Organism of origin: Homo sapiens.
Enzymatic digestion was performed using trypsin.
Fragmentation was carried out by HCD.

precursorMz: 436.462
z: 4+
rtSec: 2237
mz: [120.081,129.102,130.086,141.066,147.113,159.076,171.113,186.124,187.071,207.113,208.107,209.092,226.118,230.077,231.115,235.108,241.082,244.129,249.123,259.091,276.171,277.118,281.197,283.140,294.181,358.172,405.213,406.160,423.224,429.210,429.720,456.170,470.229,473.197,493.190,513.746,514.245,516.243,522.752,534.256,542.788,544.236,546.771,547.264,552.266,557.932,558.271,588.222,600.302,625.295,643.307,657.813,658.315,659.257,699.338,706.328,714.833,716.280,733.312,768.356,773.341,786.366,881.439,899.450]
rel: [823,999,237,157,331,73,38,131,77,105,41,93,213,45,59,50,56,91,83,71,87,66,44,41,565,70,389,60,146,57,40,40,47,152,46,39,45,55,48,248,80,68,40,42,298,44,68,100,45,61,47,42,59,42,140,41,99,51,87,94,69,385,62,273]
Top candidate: ADKNDDGKLSFEEFK - 0.99
Modified residues: none
Formula: C76H115N19O28
Source protein: N-terminal EF-hand calcium-binding protein 1 (NECAB1, Q8N987)
Observed mass: 1741.819 Da
Order not fixed by the main ion series: none
Peak labels: 120.08 imm. F, 129.10 y1-H2O, 130.09 y1-NH3, 147.11 y1, 159.08 a2, 186.12 internal GK, 187.07 b2, 207.11 internal SF-CO, 230.08 internal ND, 235.11 internal SF, 241.08 internal EE-H2O, 244.13 internal DK, 249.12 internal FE-CO, 259.09 internal EE, 276.17 y2-H2O, 277.12 internal FE, 294.18 y2, 358.17 internal DKN, 405.21 y3-H2O, 406.16 internal FEE, 423.22 y3, 429.21 b4, 470.23 b9-H2O^2+, 473.20 internal DKND, 493.19 internal SFEE, 513.75 b10-H2O^2+, 514.25 b10-H2O^2+ isotope, 516.24 a5, 522.75 b10^2+, 534.26 y4-H2O, 542.79 y9^2+, 544.24 b5, 552.27 y4, 557.93 y14^3+, 558.27 y14^3+ isotope, 600.30 y10^2+, 657.81 y11^2+, 658.32 y11^2+ isotope, 659.26 b6, 699.34 y5, 706.33 y12-NH3^2+, 714.83 y12^2+, 716.28 b7, 768.36 y6-H2O, 786.37 y6, 881.44 y7-H2O, 899.45 y7